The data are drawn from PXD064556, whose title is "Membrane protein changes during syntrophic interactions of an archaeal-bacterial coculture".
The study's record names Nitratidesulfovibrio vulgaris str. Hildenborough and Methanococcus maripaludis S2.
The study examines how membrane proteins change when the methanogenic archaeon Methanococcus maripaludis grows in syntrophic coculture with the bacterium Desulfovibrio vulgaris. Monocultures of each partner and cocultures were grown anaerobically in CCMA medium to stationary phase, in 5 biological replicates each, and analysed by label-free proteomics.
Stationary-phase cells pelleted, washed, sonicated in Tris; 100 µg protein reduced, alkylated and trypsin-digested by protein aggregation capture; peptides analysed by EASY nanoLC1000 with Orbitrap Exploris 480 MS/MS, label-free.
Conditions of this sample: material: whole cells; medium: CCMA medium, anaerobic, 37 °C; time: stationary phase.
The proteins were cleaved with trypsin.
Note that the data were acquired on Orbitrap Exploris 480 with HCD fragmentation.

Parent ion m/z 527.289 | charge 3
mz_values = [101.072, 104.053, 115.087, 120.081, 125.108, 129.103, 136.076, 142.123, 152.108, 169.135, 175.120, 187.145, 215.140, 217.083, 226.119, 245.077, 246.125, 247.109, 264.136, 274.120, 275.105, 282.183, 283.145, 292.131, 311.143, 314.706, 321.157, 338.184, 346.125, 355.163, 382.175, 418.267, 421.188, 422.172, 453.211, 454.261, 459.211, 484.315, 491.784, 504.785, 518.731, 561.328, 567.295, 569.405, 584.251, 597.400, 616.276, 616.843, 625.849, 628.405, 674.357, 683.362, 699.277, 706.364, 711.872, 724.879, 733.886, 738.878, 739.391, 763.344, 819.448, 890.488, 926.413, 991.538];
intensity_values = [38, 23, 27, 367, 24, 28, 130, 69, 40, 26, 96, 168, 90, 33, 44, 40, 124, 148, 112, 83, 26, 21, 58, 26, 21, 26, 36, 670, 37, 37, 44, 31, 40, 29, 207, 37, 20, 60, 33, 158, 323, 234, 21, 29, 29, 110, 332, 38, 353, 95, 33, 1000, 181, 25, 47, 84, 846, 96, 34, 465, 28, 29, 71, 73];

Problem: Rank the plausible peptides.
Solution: LTDEITALRTQYR 0.99

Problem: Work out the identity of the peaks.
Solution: 101.072 (immonium Q); 136.076 (immonium Y); 175.120 (y1+); 187.145 (a2+); 215.140 (b2+); 217.083 (internal TD); 245.077 (internal DE); 321.157 (y2-NH3+); 338.184 (y2+); 346.125 (internal TDE); 454.261 (y7++); 459.211 (b4+); 504.785 (y8++); 561.328 (y9++); 567.295 (y4+); 616.843 (y10-H2O++); 625.849 (y10++); 674.357 (y11-H2O++); 683.362 (y11++); 706.364 (y5-NH3+); 724.879 (y12-H2O++); 733.886 (y12++); 819.448 (y6-NH3+); 890.488 (y7-NH3+); 991.538 (y8-NH3+)
Probable second peptide in the scan: QYFYDYR, charge 2, m/z 527.74; its peaks: 292.131 (b2+); 453.211 (y3+); 616.276 (y4+); 763.344 (y5+); 926.413 (y6+)